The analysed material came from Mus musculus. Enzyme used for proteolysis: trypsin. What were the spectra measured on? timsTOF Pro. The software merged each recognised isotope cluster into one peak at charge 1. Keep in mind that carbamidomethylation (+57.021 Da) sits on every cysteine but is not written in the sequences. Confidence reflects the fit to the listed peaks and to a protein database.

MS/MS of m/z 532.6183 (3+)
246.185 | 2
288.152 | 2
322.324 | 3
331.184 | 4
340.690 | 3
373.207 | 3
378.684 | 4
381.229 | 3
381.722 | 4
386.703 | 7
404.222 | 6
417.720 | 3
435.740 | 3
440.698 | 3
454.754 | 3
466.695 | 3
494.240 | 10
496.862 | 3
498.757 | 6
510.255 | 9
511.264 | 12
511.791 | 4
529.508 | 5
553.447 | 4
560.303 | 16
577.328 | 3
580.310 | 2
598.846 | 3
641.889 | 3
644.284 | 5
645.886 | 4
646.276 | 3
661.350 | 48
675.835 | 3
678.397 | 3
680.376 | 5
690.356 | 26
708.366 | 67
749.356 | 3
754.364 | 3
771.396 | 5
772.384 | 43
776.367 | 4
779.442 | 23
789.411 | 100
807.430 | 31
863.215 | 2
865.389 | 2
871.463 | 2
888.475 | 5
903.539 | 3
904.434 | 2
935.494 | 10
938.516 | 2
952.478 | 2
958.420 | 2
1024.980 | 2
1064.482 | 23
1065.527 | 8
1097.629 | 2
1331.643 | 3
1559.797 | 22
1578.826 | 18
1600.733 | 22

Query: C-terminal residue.
Residue: lysine (K).

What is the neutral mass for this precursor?
In daltons, 1594.833, from (m/z − 1.00728) × 3.

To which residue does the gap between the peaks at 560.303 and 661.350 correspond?
The residue mass of threonine (T) is 101.048, which matches the gap of 101.047.

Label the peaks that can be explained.
y2 +VK 246.185 | y5 +ANE 560.303 | y6 +T 661.350 | y6++ 331.184 | y7 +Q 789.411 | y8 +V 888.475 | b4 494.240 | b5 +K[hydroxyisobutyryl] 708.366 | b6 +V 807.430 | b6++ 404.222 | b7 +Q 935.494 | b11++ 675.835 | y7-H2O 771.396 | y7-NH3 772.384 | y8-H2O++ 435.740 | b5-H2O 690.356 | b8-NH3++ 510.255 | a5 680.376 | a6 779.442

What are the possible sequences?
{"EHLNK[hydroxyisobutyryl]VQTANEVK": "probable"}

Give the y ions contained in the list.
y2, y5, y6, y7 and y8.

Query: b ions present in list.
b4, b5, b6, b7 and b11.

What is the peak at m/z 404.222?
m/z 404.222 is identified as b6++, representing the first 6 residues (EHLNKV), charge 2+.